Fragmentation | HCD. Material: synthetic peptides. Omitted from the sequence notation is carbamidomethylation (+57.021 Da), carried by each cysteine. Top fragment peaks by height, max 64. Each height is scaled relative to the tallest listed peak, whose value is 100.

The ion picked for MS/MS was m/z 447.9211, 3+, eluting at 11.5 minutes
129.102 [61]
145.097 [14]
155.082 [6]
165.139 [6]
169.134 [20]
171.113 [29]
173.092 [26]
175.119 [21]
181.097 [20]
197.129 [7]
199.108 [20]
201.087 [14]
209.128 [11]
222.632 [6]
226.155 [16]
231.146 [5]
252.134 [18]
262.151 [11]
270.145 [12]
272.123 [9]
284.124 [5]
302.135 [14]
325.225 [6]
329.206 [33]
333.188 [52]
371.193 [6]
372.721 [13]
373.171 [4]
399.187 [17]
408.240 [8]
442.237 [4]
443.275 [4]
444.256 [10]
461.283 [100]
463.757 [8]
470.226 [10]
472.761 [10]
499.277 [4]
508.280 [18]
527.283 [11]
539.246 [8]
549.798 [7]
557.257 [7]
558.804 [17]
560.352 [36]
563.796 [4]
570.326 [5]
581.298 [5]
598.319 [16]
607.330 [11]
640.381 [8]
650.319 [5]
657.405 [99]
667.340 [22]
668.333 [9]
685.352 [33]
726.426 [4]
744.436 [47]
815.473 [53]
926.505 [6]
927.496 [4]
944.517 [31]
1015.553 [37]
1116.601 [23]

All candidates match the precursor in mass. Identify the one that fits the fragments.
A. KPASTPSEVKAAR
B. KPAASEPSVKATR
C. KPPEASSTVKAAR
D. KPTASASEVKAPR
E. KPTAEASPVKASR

E

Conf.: confident, 99%
Ions assigned: 175.12 (y1); 262.15 (y2); 333.19 (y3); 461.28 (y4); 231.15 (y4^2+); 560.35 (y5); 657.41 (y6); 329.21 (y6^2+); 744.44 (y7); 372.72 (y7^2+); 815.47 (y8); 408.24 (y8^2+); 944.52 (y9); 472.76 (y9^2+); 1015.55 (y10); 508.28 (y10^2+); 1116.60 (y11); 558.80 (y11^2+); 607.33 (y12^2+); 226.16 (b2); 527.28 (b5); 598.32 (b6); 685.35 (b7); 443.28 (y4-H2O); 444.26 (y4-NH3); 222.63 (y4-NH3^2+); 640.38 (y6-NH3); 726.43 (y7-H2O); 926.51 (y9-H2O); 927.50 (y9-NH3); 463.76 (y9-H2O^2+); 499.28 (y10-H2O^2+); 549.80 (y11-H2O^2+); 209.13 (b2-NH3); 581.30 (b6-NH3); 667.34 (b7-H2O); 570.33 (a6); 145.10 (int. TA-CO); 155.08 (int. TA-H2O); 169.13 (int. PV-CO); 171.11 (int. PT-CO); 173.09 (int. TA); 181.10 (int. PT-H2O); 197.13 (int. PV); 199.11 (int. PT); 201.09 (int. AE); 252.13 (int. PTA-H2O); 270.15 (int. PTA); 272.12 (int. AEA); 284.12 (int. TAE-H2O); 302.14 (int. TAE); 325.23 (int. PVK); 373.17 (int. TAEA); 399.19 (int. PTAE); 470.23 (int. PTAEA); 557.26 (int. PTAEAS)